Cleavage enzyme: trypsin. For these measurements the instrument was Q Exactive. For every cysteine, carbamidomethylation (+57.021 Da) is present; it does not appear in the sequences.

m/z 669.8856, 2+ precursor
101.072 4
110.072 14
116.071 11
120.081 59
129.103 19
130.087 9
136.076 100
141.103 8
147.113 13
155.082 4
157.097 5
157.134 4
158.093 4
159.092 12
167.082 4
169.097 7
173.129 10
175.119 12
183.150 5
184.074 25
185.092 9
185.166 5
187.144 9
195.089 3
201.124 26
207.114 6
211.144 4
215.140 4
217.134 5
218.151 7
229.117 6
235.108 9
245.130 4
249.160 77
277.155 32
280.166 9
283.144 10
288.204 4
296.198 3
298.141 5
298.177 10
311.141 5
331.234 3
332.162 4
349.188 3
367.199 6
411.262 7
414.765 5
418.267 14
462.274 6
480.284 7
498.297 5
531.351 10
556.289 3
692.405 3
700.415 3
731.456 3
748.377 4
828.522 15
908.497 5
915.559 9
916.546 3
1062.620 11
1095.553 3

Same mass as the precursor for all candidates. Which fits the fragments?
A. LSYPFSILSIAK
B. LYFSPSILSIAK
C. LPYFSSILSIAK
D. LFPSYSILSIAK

LYFSPSILSIAK (B).

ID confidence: almost certain
Annotation: Imm-F at 120.08, y(1)-H2O at 129.10, y(1)-NH3 at 130.09, Imm-Y at 136.08, y(1) at 147.11, int(SP-CO) at 157.10, int(SP-H2O) at 167.08, int(SP) at 185.09, y(2)-NH3 at 201.12, int(FS-CO) at 207.11, y(2) at 218.15, int(FS) at 235.11, a(2) at 249.16, b(2) at 277.16, int(PSI-H2O) at 280.17, int(YF-CO) at 283.14, int(PSI) at 298.18, int(YF) at 311.14, y(3) at 331.23, int(FSP) at 332.16, int(PSIL) at 411.26, y(8)++ at 414.77, y(4) at 418.27, int(PSILS) at 498.30, y(5) at 531.35, y(8) at 828.52, y(9) at 915.56, y(10) at 1062.62